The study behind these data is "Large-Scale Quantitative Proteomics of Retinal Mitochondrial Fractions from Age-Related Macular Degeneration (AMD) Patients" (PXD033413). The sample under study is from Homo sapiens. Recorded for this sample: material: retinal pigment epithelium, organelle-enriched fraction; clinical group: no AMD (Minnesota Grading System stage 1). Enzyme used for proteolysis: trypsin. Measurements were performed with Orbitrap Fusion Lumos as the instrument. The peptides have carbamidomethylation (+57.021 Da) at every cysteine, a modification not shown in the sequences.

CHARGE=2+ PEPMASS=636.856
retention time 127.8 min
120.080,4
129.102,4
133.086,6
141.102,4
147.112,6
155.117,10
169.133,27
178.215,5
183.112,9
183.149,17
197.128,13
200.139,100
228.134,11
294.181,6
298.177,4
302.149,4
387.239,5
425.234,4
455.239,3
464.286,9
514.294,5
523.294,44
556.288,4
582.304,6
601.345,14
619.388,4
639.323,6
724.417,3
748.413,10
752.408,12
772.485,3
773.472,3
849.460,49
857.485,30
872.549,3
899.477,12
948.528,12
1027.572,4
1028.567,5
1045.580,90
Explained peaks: 120.08 (F immonium), 129.10 (y1-H2O), 147.11 (y1), 169.13 (internal PV-CO), 197.13 (internal PV), 200.14 (a2), 228.13 (b2), 294.18 (y2), 298.18 (internal PVT), 425.23 (y7^2+), 455.24 (internal FHGL), 464.29 (y4), 514.29 (y9-H2O^2+), 523.29 (y9^2+), 582.30 (internal PVTFH), 601.35 (y5), 639.32 (internal PVTFHG), 748.41 (y6), 849.46 (y7), 948.53 (y8), 1027.57 (y9-H2O), 1028.57 (y9-H2O isotope), 1045.58 (y9)
Putative peptide: NIPVTFHGLFK - confident, 99%
Modified residues: none | Bond coverage: 8 of 10 | Measured neutral mass: 1271.697 Da | Residues the ladder does not order: N1-I2, G8-L9